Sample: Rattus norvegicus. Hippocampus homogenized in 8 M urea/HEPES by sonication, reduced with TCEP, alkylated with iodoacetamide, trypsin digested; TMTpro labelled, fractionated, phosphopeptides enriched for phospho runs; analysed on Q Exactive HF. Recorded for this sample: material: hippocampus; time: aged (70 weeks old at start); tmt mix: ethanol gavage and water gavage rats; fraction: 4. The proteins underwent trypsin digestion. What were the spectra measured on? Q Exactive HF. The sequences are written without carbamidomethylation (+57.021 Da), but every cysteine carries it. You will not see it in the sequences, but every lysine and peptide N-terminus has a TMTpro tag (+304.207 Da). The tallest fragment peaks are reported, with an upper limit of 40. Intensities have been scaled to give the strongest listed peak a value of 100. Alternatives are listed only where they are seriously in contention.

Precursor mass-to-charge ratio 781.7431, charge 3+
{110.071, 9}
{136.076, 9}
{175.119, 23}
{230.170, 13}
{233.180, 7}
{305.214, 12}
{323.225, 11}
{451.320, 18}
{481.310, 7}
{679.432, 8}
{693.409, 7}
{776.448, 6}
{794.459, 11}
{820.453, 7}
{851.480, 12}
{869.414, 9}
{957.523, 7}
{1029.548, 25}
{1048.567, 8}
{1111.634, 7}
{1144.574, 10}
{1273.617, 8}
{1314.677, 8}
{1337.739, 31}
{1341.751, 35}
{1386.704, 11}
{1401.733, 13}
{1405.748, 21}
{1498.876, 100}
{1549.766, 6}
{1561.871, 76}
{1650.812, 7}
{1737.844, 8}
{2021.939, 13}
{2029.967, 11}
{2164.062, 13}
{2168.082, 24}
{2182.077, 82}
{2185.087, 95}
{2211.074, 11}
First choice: STLSTYLEDCKFDR
P(correct): 0.99
Mods: only the fixed ones
Chemical formula: C90[13C]14H165N21[15N]4O33S
Calculated mass: 2342.2073 Da
Error: +0.1 ppm
Backbone bonds with an ion: 8 of 13
Protein: COMM domain-containing protein 3 (Commd3, Q6P9U3)
Protein positions: 81-94
Stretches of unproven order: S1-L3, C10-D13
Assigned peaks:
  175.119 y1
  1029.548 y5
  1144.574 y6
  1273.617 y7
  1386.704 y8
  1549.766 y9
  1650.812 y10
  1737.844 y11
  693.409 b4
  794.459 b5
  957.523 b6
  1314.677 b9
  776.448 b5-H2O
  136.076 imm. Y
  305.214 intact tag